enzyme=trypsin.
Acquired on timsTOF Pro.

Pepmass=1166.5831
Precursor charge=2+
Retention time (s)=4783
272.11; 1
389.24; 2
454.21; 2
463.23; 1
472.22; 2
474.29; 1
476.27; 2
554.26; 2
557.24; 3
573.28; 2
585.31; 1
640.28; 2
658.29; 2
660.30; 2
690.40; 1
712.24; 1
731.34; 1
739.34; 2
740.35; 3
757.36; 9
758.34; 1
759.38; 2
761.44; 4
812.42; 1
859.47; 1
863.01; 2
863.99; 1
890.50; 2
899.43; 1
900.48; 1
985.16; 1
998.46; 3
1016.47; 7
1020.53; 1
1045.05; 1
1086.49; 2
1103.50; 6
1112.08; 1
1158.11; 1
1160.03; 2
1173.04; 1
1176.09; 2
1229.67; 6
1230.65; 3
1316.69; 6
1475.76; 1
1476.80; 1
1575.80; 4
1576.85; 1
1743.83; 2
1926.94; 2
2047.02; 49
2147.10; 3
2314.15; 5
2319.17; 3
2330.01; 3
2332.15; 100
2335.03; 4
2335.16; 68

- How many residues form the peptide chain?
  Its length is 22 residues.

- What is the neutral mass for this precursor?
  2331.152 Da, calculated as (m/z − 1.00728) × 2.

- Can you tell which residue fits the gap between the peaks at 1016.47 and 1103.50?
  A gap of 87.03 fits serine (S), residue mass 87.03.

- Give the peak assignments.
  y3 = 389.24, y4 = 476.27, y6 = 690.40, y7 = 761.44, y8 = 890.50, y11 = 1229.67, y12 = 1316.69, y15 = 1575.80, y19 = 2047.02, b5 = 557.24, b6 = 658.29, b7 = 757.36, b10 = 1016.47, b11 = 1103.50, b17 = 1743.83, b6-H2O = 640.28, b7-H2O = 739.34, b10-H2O = 998.46, prec = 2332.15, int. VPC(pam)T = 472.22, int. PC(pam)TVTS = 660.30

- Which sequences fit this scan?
  GEVPC(pam)TVTSASPLEEATLSELK (prob. 99%)

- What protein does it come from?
  ATP synthase peripheral stalk subunit OSCP, mitochondrial (ATP5PO, P48047), residues 137 to 158.

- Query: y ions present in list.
  y3, y4, y6, y7, y8, y11, y12, y15 and y19.

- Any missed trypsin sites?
  The peptide contains none.

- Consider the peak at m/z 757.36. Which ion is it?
  The peak at m/z 757.36 is assigned to b7, which represents the first 7 residues (GEVPCTV), charge 1+.